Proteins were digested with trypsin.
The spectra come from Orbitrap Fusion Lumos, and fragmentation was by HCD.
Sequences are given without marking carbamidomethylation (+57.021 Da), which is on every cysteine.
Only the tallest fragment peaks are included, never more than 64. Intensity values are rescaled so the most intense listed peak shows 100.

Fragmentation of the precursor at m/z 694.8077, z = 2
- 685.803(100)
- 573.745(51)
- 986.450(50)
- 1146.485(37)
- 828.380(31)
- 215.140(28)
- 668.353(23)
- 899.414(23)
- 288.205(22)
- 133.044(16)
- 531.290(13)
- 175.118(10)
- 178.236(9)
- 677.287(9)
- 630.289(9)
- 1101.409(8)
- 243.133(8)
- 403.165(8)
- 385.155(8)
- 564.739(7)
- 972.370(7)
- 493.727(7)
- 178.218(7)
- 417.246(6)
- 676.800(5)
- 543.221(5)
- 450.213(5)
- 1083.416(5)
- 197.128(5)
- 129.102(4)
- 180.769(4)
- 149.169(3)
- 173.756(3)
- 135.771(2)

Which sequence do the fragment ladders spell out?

The precursor at m/z 694.8077, charge 2+, has a neutral mass of 1387.601 Da.

For the y series, read from the C-terminus and start from water plus a proton (19.018):
y1 175.118: +156.100 = R
y2 288.205: +113.087 = L/I
y3 417.246: +129.041 = E
y4 531.290: +114.044 = N
y5 668.353: +137.063 = H
y6 828.380: +160.027 = C(+57.02)
y7 899.414: +71.034 = A
y8 986.450: +87.036 = S
y9 1146.485: +160.035 = C(+57.02)
Delta mass, final y ion to intact peptide (MH+): 242.12 = tentatively E + L/I, or K + N, order unknown

b series, N-terminal residue first, counted from a proton (1.007):
b2 243.133: +242.126 = tentatively E + L/I, or K + N, order unknown
b3 403.165: +160.032 = C(+57.02)
b? 972.370: +569.205 = an open gap
b? 1101.409: +129.039 = E
Step from the last b ion to MH+ less water: 269.19 = tentatively L/I + R, order unknown

These steps get as far as [242.126]CSACHNELR, leaving the gaps open. Any L could be I.

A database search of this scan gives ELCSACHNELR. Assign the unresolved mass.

- EL: calculated 242.127, observed 242.126
The peptide's calculated mass is 1387.597 Da.

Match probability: 99%
Peak annotations:
- 133.044: imm. C(cam)
- 175.118: y1
- 215.140: a2
- 243.133: b2
- 288.205: y2
- 385.155: b3-18
- 403.165: b3
- 417.246: y3
- 450.213: y7^2+
- 493.727: y8^2+
- 531.290: y4
- 543.221: b5-18
- 564.739: y9-18^2+
- 573.745: y9^2+
- 630.289: y10^2+
- 668.353: y5
- 685.803: precursor-18^2+
- 828.380: y6
- 899.414: y7
- 972.370: b8
- 986.450: y8
- 1083.416: b9-18
- 1101.409: b9
- 1146.485: y9